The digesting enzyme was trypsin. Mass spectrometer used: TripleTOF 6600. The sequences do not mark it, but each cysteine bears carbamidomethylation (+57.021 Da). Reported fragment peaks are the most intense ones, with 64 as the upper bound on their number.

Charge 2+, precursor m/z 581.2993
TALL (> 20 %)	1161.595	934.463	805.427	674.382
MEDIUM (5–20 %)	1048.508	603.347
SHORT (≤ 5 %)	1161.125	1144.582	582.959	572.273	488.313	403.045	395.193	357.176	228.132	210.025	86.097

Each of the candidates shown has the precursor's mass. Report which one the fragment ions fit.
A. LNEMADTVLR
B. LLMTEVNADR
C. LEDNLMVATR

Choice A, LNEMADTVLR.

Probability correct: 99%
What each peak is: [(488.313, "y4"), (603.347, "y5"), (674.382, "y6"), (805.427, "y7"), (934.463, "y8"), (1048.508, "y9"), (228.132, "b2"), (357.176, "b3"), (1161.595, "p"), (86.097, "imm. L/I")]